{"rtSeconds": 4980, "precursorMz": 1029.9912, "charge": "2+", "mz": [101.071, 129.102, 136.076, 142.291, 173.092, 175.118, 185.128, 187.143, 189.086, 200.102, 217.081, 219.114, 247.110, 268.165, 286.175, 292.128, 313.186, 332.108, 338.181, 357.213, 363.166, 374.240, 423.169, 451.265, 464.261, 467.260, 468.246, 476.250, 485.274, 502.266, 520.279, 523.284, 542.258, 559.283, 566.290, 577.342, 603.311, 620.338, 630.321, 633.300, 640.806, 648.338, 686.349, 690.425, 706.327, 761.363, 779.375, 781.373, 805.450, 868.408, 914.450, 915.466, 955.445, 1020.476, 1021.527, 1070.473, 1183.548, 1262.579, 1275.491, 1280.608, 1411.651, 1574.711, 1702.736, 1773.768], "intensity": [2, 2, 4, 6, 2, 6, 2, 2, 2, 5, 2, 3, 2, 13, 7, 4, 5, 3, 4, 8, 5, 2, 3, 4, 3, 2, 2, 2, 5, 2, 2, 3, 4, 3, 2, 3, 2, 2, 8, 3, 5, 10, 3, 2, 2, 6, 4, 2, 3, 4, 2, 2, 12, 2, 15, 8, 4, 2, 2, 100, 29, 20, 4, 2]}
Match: ATLAQYMPLDSSSQDIYR
Confidence: confident
PTMs: none
Elemental formula: C89H139N23O31S
Precursor error: -2.4 ppm
Bond coverage: 15 of 17
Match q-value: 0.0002
What each peak is:
1280.608,y(11)
1411.651,y(12)
1574.711,y(13)
268.165,b(3)-H2O
955.445,y(8)
648.338,b(6)
357.213,b(4)
1070.473,y(9)
630.321,b(6)-H2O
286.175,b(3)
761.363,b(7)-H2O
175.118,y(1)
485.274,b(5)
313.186,int. LAQ
363.166,int. AQY
200.102,int. AQ
640.806,y(11)(2+)
292.128,int. QY
779.375,b(7)
451.265,y(3)
338.181,y(2)
868.408,y(7)
1183.548,y(10)
136.076,immonium Y
423.169,int. QYM
467.260,b(5)-H2O
185.128,int. LA
468.246,b(5)-NH3
620.338,a(6)
706.327,y(12)(2+)
173.092,b(2)
476.250,int. LAQY
781.373,y(6)
101.071,immonium Q
566.290,y(4)

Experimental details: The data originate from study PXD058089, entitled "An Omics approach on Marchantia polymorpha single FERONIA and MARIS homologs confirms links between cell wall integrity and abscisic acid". The material is from Marchantia polymorpha. Experimental condition: run type: fraction series; material: thallus with rhizoids; pooled conditions: Tak-1, Tak-2, Mpfer-1, Mpmri-1; extract: strong cation exchange fractionation; fraction: SCX fraction 5. Enzyme used for proteolysis: trypsin. Measured on Q Exactive Plus (HCD).